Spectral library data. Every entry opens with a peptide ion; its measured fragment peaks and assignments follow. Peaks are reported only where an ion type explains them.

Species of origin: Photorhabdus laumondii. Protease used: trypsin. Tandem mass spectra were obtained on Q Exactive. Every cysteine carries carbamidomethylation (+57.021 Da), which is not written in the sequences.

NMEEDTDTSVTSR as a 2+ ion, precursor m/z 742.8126
104.05 15 Imm-M
175.12 13 y(1)
218.10 100 a(2)
229.06 27 b(2)-NH3
246.09 90 b(2)
259.09 9 internal-EE
261.09 10 internal-ME
262.15 13 y(2)
358.11 15 b(3)-NH3
363.20 40 y(3)
375.13 49 b(3)
462.27 13 y(4)
549.30 31 y(5)
650.35 53 y(6)
765.37 35 y(7)
866.42 55 y(8)
981.45 75 y(9)
1092.48 18 y(10)-H2O
1110.49 92 y(10)
1221.53 23 y(11)-H2O
1239.54 99 y(11)
Confidence: near certain

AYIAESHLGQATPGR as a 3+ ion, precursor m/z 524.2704
110.07 23 Imm-H
136.08 85 Imm-Y
157.13 15 internal-IA-CO
175.12 8 y(1)
185.13 13 internal-IA
207.11 100 a(2)
225.10 10 internal-SH
235.11 48 b(2)
329.19 27 y(3)
348.19 7 b(3)
425.18 13 internal-AESH
430.24 12 y(4)
468.75 21 y(9) 2+
501.28 15 y(5)
512.27 19 y(10) 2+
576.79 13 y(11) 2+
603.30 8 y(12)-H2O 2+
612.31 65 y(12) 2+
629.34 8 y(6)
668.85 40 y(13) 2+
686.36 72 y(7)
799.44 34 y(8)
936.50 8 y(9)
Confidence: near certain

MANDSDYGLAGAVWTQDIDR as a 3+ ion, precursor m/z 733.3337
159.09 38 Imm-W
175.09 8 a(2)
175.12 24 y(1)
200.10 5 internal-AGA
203.08 7 b(2)
228.13 6 internal-GAV
288.13 4 internal-WT
290.15 8 y(2)
403.23 15 y(3)
458.22 4 y(7)-H2O 2+
458.71 7 y(7)-NH3 2+
467.23 5 y(7) 2+
518.26 14 y(4)
629.29 6 y(5)-NH3
634.21 6 b(6)
646.32 28 y(5)
747.36 67 y(6)
836.29 5 b(8)-H2O
837.27 7 b(8)-NH3
854.30 23 b(8)
915.44 7 y(7)-H2O
916.43 6 y(7)-H2O isotope
933.44 100 y(7)
950.36 5 b(9)-NH3
967.38 14 b(9)
1032.51 27 y(8)
1095.44 9 b(11)
1103.55 6 y(9)
1149.46 4 b(12)-NH3
1160.57 22 y(10)
1166.48 7 b(12)
1231.61 10 y(11)
Confidence: near certain

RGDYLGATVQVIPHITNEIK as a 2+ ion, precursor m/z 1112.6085
235.12 8 internal-PH
329.16 22 b(3)
348.20 4 internal-IPH
458.23 3 internal-ITNE
503.28 9 y(4)
604.33 32 y(5)
692.34 14 internal-PHITNE
717.41 12 y(6)
733.36 4 b(7)
754.40 13 b(14) 2+
810.95 9 b(15) 2+
854.47 4 y(7)
861.47 6 b(16) 2+
918.49 8 b(17) 2+
934.50 11 y(8)-NH3
951.53 88 y(8)
983.01 45 b(18) 2+
1025.56 6 y(19)-H2O 2+
1039.56 27 b(19) 2+
1061.54 7 b(10)
1064.61 11 y(9)
1103.61 16 precursor-H2O 2+
1104.10 44 precursor-NH3 2+
1132.61 5 a(11)
1160.61 19 b(11)
1245.70 23 a(12)
1256.67 4 b(12)-NH3
1273.69 100 b(12)
1507.80 11 b(14)
1592.90 6 a(15)
1620.90 14 b(15)
1896.07 6 y(17)
Confidence: near certain